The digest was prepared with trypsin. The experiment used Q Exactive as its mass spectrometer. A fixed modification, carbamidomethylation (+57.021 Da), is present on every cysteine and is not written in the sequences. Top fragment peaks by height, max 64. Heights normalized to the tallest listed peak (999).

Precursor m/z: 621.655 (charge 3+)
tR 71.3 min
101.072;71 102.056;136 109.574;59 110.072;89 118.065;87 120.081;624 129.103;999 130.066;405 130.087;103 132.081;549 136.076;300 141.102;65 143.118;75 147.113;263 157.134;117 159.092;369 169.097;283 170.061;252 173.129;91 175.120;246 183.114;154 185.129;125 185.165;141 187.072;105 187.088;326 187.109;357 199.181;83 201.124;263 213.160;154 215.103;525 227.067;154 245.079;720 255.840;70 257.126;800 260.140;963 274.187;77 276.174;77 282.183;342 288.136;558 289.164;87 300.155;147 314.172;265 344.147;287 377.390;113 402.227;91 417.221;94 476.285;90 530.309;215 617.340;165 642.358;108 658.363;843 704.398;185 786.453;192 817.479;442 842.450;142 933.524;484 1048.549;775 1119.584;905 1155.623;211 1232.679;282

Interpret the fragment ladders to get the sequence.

The neutral mass calculated from the precursor m/z 621.655 and charge 3+ is 1861.943 Da.

Start at 19.018 (water plus a proton) and follow the y series from the C-terminus:
y1 175.120: +156.102 = R
y2 289.164: +114.044 = N
y3 417.221: +128.057 = Q
y4 530.309: +113.088 = L/I
y5 658.363: +128.054 = Q
y6 786.453: +128.090 = K
y7 933.524: +147.071 = F
y8 1048.549: +115.025 = D
y9 1119.584: +71.035 = A
y10 1232.679: +113.095 = L/I
Remainder from the last y ion to MH+: 630.27 = a gap, left open

Partial sequence: {630.27}LADFKQLQNR. L = Leu or Ile.

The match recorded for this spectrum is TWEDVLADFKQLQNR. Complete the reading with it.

630.27 Da is TWEDV, whose residues add up to 630.265.
The whole peptide comes to 1861.932 Da, against 1861.943 measured.

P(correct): 99%
Ion assignments: 101.072 -> Imm-Q | 102.056 -> Imm-E | 120.081 -> Imm-F | 159.092 -> Imm-W | 175.120 -> y1 | 260.140 -> a2 | 288.136 -> b2 | 289.164 -> y2 | 300.155 -> int LAD | 344.147 -> int EDV | 417.221 -> y3 | 530.309 -> y4 | 658.363 -> y5 | 786.453 -> y6 | 933.524 -> y7 | 1048.549 -> y8 | 1119.584 -> y9 | 1232.679 -> y10
Likely also present: DVVILLDSITR (2+), giving 215.103 -> b2 | 314.172 -> b3 | 476.285 -> y4 | 704.398 -> y6 | 817.479 -> y7